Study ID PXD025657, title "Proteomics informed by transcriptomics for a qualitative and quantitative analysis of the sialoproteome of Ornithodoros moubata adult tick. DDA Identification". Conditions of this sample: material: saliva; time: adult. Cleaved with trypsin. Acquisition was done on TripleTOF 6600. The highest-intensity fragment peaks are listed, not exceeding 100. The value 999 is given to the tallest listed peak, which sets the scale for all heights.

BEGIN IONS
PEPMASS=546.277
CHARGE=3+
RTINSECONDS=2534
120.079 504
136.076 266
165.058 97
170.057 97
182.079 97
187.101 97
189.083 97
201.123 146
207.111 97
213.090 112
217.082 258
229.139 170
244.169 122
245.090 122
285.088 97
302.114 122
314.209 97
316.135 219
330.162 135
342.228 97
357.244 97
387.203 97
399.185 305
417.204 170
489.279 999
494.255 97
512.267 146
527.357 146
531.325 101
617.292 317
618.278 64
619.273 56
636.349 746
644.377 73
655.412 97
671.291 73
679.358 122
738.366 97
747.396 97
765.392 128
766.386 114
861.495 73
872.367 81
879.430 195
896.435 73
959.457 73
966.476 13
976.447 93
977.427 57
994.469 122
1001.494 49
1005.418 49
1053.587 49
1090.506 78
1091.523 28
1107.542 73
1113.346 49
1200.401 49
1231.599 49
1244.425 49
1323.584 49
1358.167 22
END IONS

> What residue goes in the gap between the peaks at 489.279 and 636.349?
Spacing 147.070 -> phenylalanine (F), residue mass 147.068.

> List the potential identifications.
SELSILDNEFSNIR
Confidence in the match: very strong

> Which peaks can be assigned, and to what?
489.279 [y(4)], 636.349 [y(5)], 765.392 [y(6)], 879.430 [y(7)], 994.469 [y(8)], 1107.542 [y(9)], 217.082 [b(2)], 330.162 [b(3)], 417.204 [b(4)], 1001.494 [b(9)], 976.447 [y(8)-H2O], 977.427 [y(8)-NH3], 1090.506 [y(9)-NH3], 766.386 [y(13)-H2O++], 399.185 [b(4)-H2O], 512.267 [b(5)-H2O], 189.083 [a(2)], 201.123 [LS internal], 314.209 [LSI internal], 120.079 [Imm-F]